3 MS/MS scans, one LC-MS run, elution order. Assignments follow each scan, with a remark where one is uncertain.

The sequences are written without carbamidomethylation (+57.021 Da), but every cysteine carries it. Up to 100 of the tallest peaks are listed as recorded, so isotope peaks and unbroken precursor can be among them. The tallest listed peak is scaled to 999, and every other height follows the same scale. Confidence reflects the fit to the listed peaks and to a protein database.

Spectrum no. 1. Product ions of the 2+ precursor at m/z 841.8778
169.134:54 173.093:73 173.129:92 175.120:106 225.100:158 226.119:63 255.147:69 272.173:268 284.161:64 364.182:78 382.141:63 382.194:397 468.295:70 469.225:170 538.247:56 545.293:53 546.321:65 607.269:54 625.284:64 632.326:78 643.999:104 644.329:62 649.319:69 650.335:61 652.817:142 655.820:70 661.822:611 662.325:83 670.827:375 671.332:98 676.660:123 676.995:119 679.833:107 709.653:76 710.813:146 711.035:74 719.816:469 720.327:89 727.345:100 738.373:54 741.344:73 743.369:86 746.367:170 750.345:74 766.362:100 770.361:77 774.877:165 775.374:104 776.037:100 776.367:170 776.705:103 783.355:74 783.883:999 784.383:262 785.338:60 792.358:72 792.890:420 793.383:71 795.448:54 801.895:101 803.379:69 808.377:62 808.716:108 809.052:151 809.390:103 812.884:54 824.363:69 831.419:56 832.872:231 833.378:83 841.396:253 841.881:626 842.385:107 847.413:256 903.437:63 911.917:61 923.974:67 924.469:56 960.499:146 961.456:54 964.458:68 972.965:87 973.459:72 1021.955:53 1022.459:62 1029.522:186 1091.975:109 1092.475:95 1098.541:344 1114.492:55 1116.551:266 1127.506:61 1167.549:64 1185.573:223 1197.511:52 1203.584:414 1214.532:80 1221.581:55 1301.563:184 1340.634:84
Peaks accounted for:
| m/z | ion |
|---|---|
| 175.120 | y_1 +R |
| 272.173 | y_2 +P |
| 545.293 | y_4 +CI |
| 632.326 | y_5 +S |
| 746.367 | y_6 +N |
| 847.413 | y_7 +T |
| 960.499 | y_8 +L |
| 1127.506 | y_9 +S[Phospho] |
| 1214.532 | y_10 +S |
| 1301.563 | y_11 +S |
| 719.816 | y_12++ +H |
| 785.338 | y_13++ +M |
| 382.194 | b_3 +LMH |
| 469.225 | b_4 +S |
| 255.147 | y_2-NH3 |
| 1029.522 | y_9-H3PO4 |
| 1116.551 | y_10-H3PO4 |
| 1197.511 | y_10-NH3 |
| 1203.584 | y_11-H3PO4 |
| 1340.634 | y_12-H3PO4 |
| 670.827 | y_12-H3PO4++ |
| 710.813 | y_12-H2O++ |
| 364.182 | b_3-H2O |
| 538.247 | b_5-H2O |
| 625.284 | b_6-H3PO4 |
| 738.373 | b_7-H3PO4 |
| 792.890 | precursor-H3PO4++ |
| 832.872 | precursor-H2O++ |
| 841.881 | precursor++ |
| 225.100 | internal HS |
| 382.141 | internal S[Phospho]LT |
| 671.332 | y_12-H3PO4++ M+1 |
| 833.378 | precursor-H2O++ M+1 |
| 842.385 | precursor++ M+1 |
Potential peptides:
- LMHSSS[Phospho]LTNSCIPR 95%
PTMs: phosphorylation on S6
Cleavages seen: 12 of 13
Neutral mass: 1681.741 Da
Residues whose order the peaks leave open: C11-I12

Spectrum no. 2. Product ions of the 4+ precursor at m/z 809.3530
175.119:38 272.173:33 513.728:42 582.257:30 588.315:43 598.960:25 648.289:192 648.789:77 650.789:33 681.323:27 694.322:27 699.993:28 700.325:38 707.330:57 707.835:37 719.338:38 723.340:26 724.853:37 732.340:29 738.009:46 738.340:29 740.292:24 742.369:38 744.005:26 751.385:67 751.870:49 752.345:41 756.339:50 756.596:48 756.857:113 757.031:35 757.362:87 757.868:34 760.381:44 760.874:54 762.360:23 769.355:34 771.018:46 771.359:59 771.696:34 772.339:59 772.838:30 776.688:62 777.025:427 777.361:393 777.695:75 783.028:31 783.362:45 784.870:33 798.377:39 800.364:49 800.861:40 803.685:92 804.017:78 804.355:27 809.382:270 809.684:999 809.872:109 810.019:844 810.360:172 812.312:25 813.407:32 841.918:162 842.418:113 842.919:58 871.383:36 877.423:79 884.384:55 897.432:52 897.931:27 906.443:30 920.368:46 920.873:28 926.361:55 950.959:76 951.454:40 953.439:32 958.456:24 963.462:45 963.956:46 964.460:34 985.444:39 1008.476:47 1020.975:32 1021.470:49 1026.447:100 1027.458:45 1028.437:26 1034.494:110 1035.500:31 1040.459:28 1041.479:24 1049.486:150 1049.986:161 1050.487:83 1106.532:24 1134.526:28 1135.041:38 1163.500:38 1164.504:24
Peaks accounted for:
| m/z | ion |
|---|---|
| 175.119 | y_1 +R |
| 1026.447 | y_8 |
| 513.728 | y_8++ |
| 1163.500 | y_9 +H |
| 582.257 | y_9++ |
| 650.789 | y_10++ +H |
| 707.330 | y_11++ +I |
| 756.857 | y_12++ +V |
| 813.407 | y_13++ +L |
| 841.918 | y_14++ +G |
| 963.462 | y_16++ +DQ |
| 1020.975 | y_17++ +D |
| 1049.486 | y_18++ +G |
| 699.993 | y_18+++ |
| 897.432 | y_15-NH3++ |
| 740.292 | b_9-H3PO4 |
| 926.361 | b_11-H3PO4 |
| 700.325 | y_18+++ M+1 |
| 707.835 | y_11++ M+1 |
| 757.362 | y_12++ M+1 |
| 757.868 | y_12++ M+2 |
| 842.418 | y_14++ M+1 |
| 842.919 | y_14++ M+2 |
| 897.931 | y_15-NH3++ M+1 |
| 963.956 | y_16++ M+1 |
| 964.460 | y_16++ M+2 |
| 1021.470 | y_17++ M+1 |
| 1027.458 | y_8 M+1 |
| 1049.986 | y_18++ M+1 |
| 1050.487 | y_18++ M+2 |
| 1164.504 | y_9 M+1 |
Potential peptides:
- GGS[Phospho]PTGDGEEGLGDDQGLVIHHPAEEQCHR 95%
PTMs: phosphorylation on S3
Cleavages seen: 11 of 29
Neutral mass: 3233.383 Da
Residues whose order the peaks leave open: G1-L12, D15-Q16, P23-H29

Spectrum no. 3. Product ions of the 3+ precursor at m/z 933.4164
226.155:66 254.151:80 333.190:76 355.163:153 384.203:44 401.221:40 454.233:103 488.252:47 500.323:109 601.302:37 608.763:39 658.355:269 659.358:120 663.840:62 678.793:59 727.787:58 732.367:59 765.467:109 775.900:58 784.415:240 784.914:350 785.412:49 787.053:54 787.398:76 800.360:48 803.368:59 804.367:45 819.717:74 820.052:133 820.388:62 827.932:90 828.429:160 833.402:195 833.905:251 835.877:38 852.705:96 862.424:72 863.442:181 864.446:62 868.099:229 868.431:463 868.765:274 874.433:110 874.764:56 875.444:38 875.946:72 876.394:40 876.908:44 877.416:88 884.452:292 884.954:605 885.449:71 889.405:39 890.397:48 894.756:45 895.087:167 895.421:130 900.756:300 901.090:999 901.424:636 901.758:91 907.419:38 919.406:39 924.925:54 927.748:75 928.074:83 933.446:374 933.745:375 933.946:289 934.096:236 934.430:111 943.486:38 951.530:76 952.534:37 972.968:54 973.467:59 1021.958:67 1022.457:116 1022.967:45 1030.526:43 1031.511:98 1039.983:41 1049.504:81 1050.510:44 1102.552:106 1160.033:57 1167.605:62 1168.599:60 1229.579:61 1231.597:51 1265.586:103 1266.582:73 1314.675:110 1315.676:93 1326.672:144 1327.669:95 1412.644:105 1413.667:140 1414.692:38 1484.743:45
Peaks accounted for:
| m/z | ion |
|---|---|
| 333.190 | y_3 +SAR |
| 658.355 | y_6 +PLD |
| 943.486 | y_9 +GLD |
| 1030.526 | y_10 +S |
| 1326.672 | y_14 |
| 663.840 | y_14++ |
| 1484.743 | y_16 +AS |
| 1039.983 | y_20++ |
| 608.763 | b_11-H3PO4++ |
| 727.787 | b_13-H2O++ |
| 800.360 | b_16-H3PO4++ |
| 835.877 | b_17-H3PO4++ |
| 1021.958 | b_21-H3PO4++ |
| 900.756 | precursor-H3PO4+++ |
| 659.358 | y_6 M+1 |
| 1022.457 | b_21-H3PO4++ M+1 |
| 1022.967 | b_21-H3PO4++ M+2 |
| 1327.669 | y_14 M+1 |
Potential peptides:
- T[Phospho]AAPSPDRRDS[Phospho]ASPGAASGLDPLDSAR 35%
- TAAPS[Phospho]PDRRDS[Phospho]ASPGAASGLDPLDSAR 30%
- T[Phospho]AAPS[Phospho]PDRRDSASPGAASGLDPLDSAR 10%
- TAAPS[Phospho]PDRRDSAS[Phospho]PGAASGLDPLDSAR 5%
The doubt is over which residue is modified.
Neutral mass: 2797.227 Da

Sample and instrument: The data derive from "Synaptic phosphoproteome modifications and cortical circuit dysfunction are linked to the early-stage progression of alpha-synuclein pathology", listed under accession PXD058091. This sample is of Mus musculus origin. Recorded for this sample: strain: C57; material: sensorimotor cortex homogenate; treatment: alpha-synuclein preformed fibrils; time: 3 months post-injection; extract: phosphopeptide enrichment (PolyMAC). Protein cleavage by trypsin. Fragmentation was carried out by HCD, with Orbitrap Fusion Lumos as the instrument.